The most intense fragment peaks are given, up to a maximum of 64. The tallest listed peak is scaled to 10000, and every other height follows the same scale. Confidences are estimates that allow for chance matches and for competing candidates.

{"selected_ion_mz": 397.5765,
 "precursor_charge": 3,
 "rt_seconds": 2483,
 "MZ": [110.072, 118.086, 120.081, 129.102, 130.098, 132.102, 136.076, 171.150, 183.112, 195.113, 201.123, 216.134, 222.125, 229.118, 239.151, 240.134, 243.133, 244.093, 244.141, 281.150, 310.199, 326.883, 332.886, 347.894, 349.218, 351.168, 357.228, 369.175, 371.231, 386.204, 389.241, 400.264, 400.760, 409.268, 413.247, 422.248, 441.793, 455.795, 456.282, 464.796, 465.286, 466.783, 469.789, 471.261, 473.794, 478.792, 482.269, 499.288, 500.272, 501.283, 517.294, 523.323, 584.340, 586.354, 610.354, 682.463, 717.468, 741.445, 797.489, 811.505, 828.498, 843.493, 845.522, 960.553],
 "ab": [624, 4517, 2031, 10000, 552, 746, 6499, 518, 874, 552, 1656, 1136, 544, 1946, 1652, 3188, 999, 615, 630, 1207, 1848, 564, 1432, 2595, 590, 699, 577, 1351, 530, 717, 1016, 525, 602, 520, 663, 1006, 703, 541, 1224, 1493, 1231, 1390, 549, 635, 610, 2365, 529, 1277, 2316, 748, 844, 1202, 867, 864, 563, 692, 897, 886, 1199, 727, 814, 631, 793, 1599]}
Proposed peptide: LDQKVKVVYV
How sure: 99%
Modifications: none
Chemical formula: C56H95N13O15
Theoretical neutral mass: 1189.7071 Da
Mass error: +0.5 ppm
Precursor neutral mass: 1189.708 Da
Residues the ladder does not order: L1-D2, Q3-V5, K6-V7
Peak identities:
118.09  y1 +V
281.15  y2 +Y
229.12  b2 +LD
584.34  b5 +QKV
811.51  b7 +KV
455.80  b8^2+ +V
201.12  a2
136.08  Y immonium

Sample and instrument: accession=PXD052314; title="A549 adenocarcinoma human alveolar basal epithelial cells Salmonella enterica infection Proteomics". Organisms in this study: Escherichia coli and Homo sapiens. Was there a digestion step? No, the peptides were measured without protease treatment. For these measurements the instrument was Orbitrap Exploris 480 and fragmentation was done by HCD.